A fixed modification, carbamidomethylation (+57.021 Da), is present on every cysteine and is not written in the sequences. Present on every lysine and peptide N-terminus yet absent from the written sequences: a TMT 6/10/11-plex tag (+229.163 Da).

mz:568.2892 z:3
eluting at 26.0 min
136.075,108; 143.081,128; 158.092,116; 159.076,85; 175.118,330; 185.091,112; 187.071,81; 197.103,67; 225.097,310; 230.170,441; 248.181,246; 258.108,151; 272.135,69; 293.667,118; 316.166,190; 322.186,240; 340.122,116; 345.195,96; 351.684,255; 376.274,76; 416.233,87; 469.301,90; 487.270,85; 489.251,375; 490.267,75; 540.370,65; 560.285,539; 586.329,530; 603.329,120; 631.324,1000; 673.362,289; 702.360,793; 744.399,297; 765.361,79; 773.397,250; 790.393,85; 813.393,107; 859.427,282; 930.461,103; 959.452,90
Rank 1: SGDAAAAADASPSLNR (confidence 99%)
Theoretical neutral mass: 1701.8485 Da
Error: -1.6 ppm
Matched intensity: 73%
Bond coverage: 10 of 15
Measured neutral mass: 1701.846 Da
Residues whose order the peaks leave open: S1-D3, P12-N15
Peak labels:
136.075,108 ?; 143.081,128 int AA; 158.092,116 y1-NH3; 159.076,85 int AS; 175.118,330 y1; 185.091,112 int SP; 187.071,81 int DA; 197.103,67 ?; 225.097,310 ?; 230.170,441 whole tag; 248.181,246 ?; 258.108,151 int DAA; 272.135,69 y2-NH3; 293.667,118 y5++; 316.166,190 ?; 322.186,240 ?; 340.122,116 ?; 345.195,96 ?; 351.684,255 ?; 376.274,76 ?; 416.233,87 ?; 469.301,90 ?; 487.270,85 ?; 489.251,375 b3; 490.267,75 ?; 540.370,65 ?; 560.285,539 b4; 586.329,530 y5; 603.329,120 a5; 631.324,1000 b5; 673.362,289 y6; 702.360,793 b6; 744.399,297 y7; 765.361,79 ?; 773.397,250 b7; 790.393,85 ?; 813.393,107 ?; 859.427,282 y8; 930.461,103 y9; 959.452,90 b9

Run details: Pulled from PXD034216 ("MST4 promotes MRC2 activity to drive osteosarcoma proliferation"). The sample derives from Homo sapiens. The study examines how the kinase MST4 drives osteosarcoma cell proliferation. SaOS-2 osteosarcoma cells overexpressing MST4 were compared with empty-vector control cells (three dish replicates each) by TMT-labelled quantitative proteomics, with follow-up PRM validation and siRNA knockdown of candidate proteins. Sample details: strain: SaOS-2; material: osteosarcoma cells; tmt mix: MST4 overexpression and empty vector control, three replicates each. The proteins had been digested by trypsin. The mass spectrometer used was Orbitrap Fusion, with HCD as the fragmentation method.